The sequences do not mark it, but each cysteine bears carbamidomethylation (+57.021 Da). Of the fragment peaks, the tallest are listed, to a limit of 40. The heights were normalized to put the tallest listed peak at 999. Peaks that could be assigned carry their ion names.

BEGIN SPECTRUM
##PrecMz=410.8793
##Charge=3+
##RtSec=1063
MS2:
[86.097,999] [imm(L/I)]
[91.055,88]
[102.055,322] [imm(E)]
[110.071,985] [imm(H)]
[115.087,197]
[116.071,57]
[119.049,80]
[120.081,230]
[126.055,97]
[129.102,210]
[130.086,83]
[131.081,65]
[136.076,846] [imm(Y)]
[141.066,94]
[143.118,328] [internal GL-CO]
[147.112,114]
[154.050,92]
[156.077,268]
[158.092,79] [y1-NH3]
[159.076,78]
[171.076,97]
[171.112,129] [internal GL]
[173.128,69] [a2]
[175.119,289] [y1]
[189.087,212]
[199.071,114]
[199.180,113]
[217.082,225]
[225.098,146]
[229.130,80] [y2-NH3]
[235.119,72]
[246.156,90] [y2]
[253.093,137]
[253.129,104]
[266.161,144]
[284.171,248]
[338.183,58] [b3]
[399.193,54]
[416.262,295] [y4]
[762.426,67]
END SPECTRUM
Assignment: SIHENAYGLAR, fair
Measured neutral mass: 1229.616 Da

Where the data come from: Protease used: trypsin. Fragmentation used: HCD.